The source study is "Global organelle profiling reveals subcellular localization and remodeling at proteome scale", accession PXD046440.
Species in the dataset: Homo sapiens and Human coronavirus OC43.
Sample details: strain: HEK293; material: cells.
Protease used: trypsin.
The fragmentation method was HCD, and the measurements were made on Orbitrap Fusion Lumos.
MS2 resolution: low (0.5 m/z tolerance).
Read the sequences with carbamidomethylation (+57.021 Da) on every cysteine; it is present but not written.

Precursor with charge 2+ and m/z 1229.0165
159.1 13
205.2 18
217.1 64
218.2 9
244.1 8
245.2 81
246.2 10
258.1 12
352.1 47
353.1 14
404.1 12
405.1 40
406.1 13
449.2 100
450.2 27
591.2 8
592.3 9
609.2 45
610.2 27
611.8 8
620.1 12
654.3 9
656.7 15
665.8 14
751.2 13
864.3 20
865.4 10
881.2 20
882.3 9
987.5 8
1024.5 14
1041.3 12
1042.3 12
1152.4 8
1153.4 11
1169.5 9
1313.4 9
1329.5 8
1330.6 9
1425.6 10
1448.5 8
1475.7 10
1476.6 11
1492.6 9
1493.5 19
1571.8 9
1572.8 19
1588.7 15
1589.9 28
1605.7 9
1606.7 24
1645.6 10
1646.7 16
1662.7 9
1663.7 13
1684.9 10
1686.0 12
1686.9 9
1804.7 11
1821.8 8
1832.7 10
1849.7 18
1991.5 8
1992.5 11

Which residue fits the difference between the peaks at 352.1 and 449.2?
The gap amounts to 97.1; the matching residue is proline (P) at residue mass 97.1.

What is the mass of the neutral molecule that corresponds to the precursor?
Taking the proton mass 1.00728 off the m/z and then multiplying by 2 gives 2456.018 Da.

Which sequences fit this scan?
QATSHENLCQCYIGWCPFW
Assignment confidence: 99%
Competing matches: n/a

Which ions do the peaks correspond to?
{"imm W": 159.1, "y1": 205.2, "y2": 352.1, "y2 isotope": 353.1, "y3": 449.2, "y3 isotope": 450.2, "y4-H2O": 591.2, "y4": 609.2, "b6": 654.3, "b7-NH3": 751.2, "b8-NH3": 864.3, "b8-NH3 isotope": 865.4, "b8": 881.2, "b8 isotope": 882.3, "b9-NH3": 1024.5, "b9": 1041.3, "b10-NH3": 1152.4, "b10": 1169.5, "b11": 1329.5, "b12": 1492.6, "b13-NH3": 1588.7, "b13": 1605.7, "b14-NH3": 1645.6, "b14": 1662.7}